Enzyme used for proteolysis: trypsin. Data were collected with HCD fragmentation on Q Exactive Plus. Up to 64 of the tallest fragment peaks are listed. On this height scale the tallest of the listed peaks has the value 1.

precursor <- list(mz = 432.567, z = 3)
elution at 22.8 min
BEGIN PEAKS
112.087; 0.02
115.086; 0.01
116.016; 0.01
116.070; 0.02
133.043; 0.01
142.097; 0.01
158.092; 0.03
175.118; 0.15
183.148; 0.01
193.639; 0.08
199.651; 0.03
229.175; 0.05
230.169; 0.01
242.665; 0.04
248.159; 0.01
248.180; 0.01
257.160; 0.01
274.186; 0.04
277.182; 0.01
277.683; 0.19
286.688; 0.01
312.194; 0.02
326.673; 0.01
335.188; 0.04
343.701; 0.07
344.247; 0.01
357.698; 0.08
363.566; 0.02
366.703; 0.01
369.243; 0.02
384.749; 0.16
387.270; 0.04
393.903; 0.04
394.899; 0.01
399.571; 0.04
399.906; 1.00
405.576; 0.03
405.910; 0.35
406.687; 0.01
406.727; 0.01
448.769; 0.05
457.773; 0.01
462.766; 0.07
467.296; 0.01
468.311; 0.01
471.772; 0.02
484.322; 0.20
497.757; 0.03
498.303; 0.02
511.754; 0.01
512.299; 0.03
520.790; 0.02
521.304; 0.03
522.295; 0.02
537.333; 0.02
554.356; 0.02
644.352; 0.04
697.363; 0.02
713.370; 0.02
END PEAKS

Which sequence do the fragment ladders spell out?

The precursor is at m/z 432.567, its charge is 3+, and its neutral mass is 1294.679 Da.

y ions: C-terminus first, starting mass water plus a proton (19.018):
y1 175.118: +156.100 = R
y2 274.186: +99.068 = V
y3 387.270: +113.084 = L/I
y4 484.322: +97.052 = P
y5 644.352: +160.030 = C(+57.02)
From the last y ion to the intact peptide (MH+): 651.33 = a stretch of undetermined residues

These singly charged ions give only part of the sequence: <gap 651.33>C(+57.02)PLVR. Mass does not tell L from I, so L stands for either.

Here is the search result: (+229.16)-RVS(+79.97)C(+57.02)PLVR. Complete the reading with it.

The gap of 651.33 is (+229.16)-RVS(+79.97), calculated 651.331.
Whole peptide: calculated 1294.678 Da, measured 1294.679.

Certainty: secure
Fragment matches: 112.087 [imm(R-NH3)] | 133.043 [imm(C(cam))] | 158.092 [y1-NH3] | 175.118 [y1] | 193.639 [b1^2+] | 230.169 [whole tag] | 242.665 [y4^2+] | 257.160 [y2-NH3] | 274.186 [y2] | 277.683 [b3-H3PO4^2+] | 326.673 [b3^2+] | 357.698 [b4-H3PO4^2+] | 387.270 [y3] | 399.906 [prec-H3PO4^3+] | 406.687 [b4^2+] | 406.727 [y7-H3PO4^2+] | 462.766 [b6-H3PO4^2+] | 467.296 [y4-NH3] | 468.311 [b2-NH3] | 484.322 [y4] | 511.754 [b6^2+] | 512.299 [b7-H3PO4^2+] | 554.356 [b3-H3PO4] | 644.352 [y5] | 713.370 [y6-H3PO4]